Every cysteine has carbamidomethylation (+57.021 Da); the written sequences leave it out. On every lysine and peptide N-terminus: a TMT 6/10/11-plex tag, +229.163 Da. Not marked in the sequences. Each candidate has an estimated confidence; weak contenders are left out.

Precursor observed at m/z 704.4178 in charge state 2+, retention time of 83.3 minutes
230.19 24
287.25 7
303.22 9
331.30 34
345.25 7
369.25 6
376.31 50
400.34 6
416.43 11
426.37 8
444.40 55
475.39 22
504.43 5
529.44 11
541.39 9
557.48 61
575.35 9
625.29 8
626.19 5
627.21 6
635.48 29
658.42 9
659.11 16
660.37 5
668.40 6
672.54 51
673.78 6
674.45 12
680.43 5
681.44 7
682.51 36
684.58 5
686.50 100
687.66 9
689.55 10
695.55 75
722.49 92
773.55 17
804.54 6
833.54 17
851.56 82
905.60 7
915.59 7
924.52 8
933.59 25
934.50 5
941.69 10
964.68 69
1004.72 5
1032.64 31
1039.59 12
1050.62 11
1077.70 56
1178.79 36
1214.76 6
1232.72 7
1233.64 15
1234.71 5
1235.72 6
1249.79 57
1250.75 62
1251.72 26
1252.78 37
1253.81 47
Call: TLLESCVK
Assignment confidence: 99%
PTMs: only the fixed ones | Calculated mass: 1406.8209 Da | Precursor error: +0.1 ppm | Matched intensity: 60% | Neutral mass: 1406.821 Da | Order not shown by the fragments: none
Interpreted peaks: 303.22 [a(1)], 331.30 [b(1)], 376.31 [y(1)], 416.43 [a(2)], 426.37 [b(2)-H2O], 444.40 [b(2)], 475.39 [y(2)], 529.44 [a(3)], 557.48 [b(3)], 635.48 [y(3)], 668.40 [b(4)-H2O], 686.50 [b(4)], 687.66 [b(4) 13C], 695.55 [precursor-H2O^2+], 722.49 [y(4)], 773.55 [b(5)], 833.54 [y(5)-H2O], 851.56 [y(5)], 905.60 [a(6)], 915.59 [b(6)-H2O], 933.59 [b(6)], 934.50 [b(6) 13C], 964.68 [y(6)], 1004.72 [a(7)], 1032.64 [b(7)], 1077.70 [y(7)]

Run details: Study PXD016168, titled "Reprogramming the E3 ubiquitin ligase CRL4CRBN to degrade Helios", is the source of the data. Material from Homo sapiens was analysed. The proteins were cleaved with trypsin. Fragmentation by CID; spectra measured on Orbitrap Fusion Lumos. Expect fragment mass errors of up to 0.5 m/z.